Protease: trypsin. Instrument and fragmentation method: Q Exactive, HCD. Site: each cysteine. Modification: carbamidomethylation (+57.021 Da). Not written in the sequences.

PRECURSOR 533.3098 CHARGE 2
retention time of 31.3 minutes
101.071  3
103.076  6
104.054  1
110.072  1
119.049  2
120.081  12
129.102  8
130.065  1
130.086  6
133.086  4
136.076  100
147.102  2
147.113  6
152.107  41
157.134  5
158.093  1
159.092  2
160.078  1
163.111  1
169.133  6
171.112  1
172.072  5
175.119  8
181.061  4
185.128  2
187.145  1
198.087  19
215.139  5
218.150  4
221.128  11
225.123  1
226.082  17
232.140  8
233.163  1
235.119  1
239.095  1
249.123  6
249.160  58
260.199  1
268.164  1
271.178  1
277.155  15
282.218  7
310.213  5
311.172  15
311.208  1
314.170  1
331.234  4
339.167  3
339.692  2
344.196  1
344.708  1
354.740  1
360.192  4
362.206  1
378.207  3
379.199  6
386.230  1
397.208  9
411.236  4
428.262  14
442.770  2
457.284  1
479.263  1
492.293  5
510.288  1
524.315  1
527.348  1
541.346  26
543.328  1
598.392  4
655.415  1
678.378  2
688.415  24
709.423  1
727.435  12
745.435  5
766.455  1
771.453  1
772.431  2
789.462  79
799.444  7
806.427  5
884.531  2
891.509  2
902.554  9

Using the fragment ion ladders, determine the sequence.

Precursor neutral mass is 1064.605 Da (m/z 533.3098, charge state 2+).

The y-ion series, read from the C-terminus, with a start of 19.018 (water plus a proton):
y1 175.119: +156.101 = R
y2 232.140: +57.021 = G
y? 428.262: +196.122 = a gap (could be P + V, in either order)
y? 541.346: +113.084 = L/I
y? 688.415: +147.069 = F
y? 789.462: +101.047 = T
y? 902.554: +113.092 = L/I
Step from the final y ion to the whole peptide (MH+): 163.06 = Y

The b-ion series, read from the N-terminus, with a start of 1.007 (one proton):
b2 277.155: +276.148 = a gap (could be L/I + Y, in either order)
b3 378.207: +101.052 = T
b? 891.509: +513.302 = an unresolved gap
Going from the last b ion to the whole peptide (MH+ minus water): 156.09 = R

Sequence with mass gaps: YLTFL[gap 196.122]GR. L stands for leucine or isoleucine, which have the same mass.

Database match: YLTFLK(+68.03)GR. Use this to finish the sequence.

Gap 196.122 -> K(+68.03) (196.121)
Peptide mass: 1064.602 Da (calculated).

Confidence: confident, 99%
What each peak is:
- imm F, 120.081
- imm Y, 136.076
- y1-NH3, 158.093
- y1, 175.119
- internal LT-CO, 187.145
- internal LT, 215.139
- internal TF-CO, 221.128
- y2, 232.140
- internal TF, 249.123
- a2, 249.160
- y4^2, 271.178
- b2, 277.155
- internal LK(+68.03)-CO, 282.218
- internal LK(+68.03), 310.213
- internal LTF-H2O, 344.196
- y5^2, 344.708
- b3-H2O, 360.192
- internal LTF, 362.206
- b3, 378.207
- y6-H2O^2, 386.230
- y3-NH3, 411.236
- y3, 428.262
- y7-H2O^2, 442.770
- internal FLK(+68.03), 457.284
- y4-NH3, 524.315
- y4, 541.346
- y5, 688.415
- y6-H2O, 771.453
- y6-NH3, 772.431
- y6, 789.462
- y7-H2O, 884.531
- b7, 891.509
- y7, 902.554